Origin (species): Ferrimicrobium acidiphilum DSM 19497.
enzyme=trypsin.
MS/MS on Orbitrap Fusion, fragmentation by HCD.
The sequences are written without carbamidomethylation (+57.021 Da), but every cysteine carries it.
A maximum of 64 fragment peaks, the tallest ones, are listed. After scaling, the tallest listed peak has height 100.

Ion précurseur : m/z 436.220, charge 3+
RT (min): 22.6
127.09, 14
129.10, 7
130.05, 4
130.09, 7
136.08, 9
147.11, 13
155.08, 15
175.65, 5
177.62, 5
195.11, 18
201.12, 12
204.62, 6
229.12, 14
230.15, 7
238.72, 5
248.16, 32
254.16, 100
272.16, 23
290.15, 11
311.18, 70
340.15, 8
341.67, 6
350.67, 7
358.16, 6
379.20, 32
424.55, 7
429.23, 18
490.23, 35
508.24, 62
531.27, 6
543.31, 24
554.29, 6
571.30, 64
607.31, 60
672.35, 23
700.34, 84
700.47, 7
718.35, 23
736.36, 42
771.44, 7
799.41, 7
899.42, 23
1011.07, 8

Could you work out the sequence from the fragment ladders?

In neutral form, the 3+ precursor at m/z 436.220 has a mass of 1305.638 Da.

The y series goes from the C-terminus, and its starting value is water plus a proton (19.018):
y1 147.11: +128.09 = K
y2 248.16: +101.05 = T
y3 379.20: +131.04 = M
y4 508.24: +129.04 = E
y5 607.31: +99.07 = V
y6 736.36: +129.05 = E
y7 899.42: +163.06 = Y
MH+ minus the last y ion: 407.23 = a stretch that the mass alone does not identify

b ions in order from the N-terminus, measured from a proton (1.007):
b2 254.16: +253.15 = a gap that could be P + R
b3 311.18: +57.02 = G
b5 571.30: +260.12 = a gap that could be L/I + M(+15.99), or P + Y
b6 700.34: +129.04 = E
b7 799.41: +99.07 = V

Given the precursor mass, the b ion at 311.18 and the y ion at 899.42 break bonds that are 97.05 apart: P

From these steps alone: [gap 253.15]GPYEVEMTK.

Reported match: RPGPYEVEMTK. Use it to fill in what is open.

RP weighs 253.154, for the gap of 253.15.
Its calculated mass is 1305.639 Da, and the precursor gives 1305.638.

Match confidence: 99%
Ions assigned: 147.11: y1, 248.16: y2, 379.20: y3, 508.24: y4, 607.31: y5, 736.36: y6, 899.42: y7, 254.16: b2, 311.18: b3, 204.62: b4^2, 571.30: b5, 700.34: b6, 350.67: b6^2, 799.41: b7, 129.10: y1-18, 130.09: y1-17, 230.15: y2-18, 490.23: y4-18, 718.35: y6-18, 341.67: b6-18^2, 543.31: a5, 672.35: a6, 127.09: int PG-28, 155.08: int PG, 201.12: int EV-28, 229.12: int EV, 340.15: int EVE-18, 358.16: int EVE, 136.08: Y immonium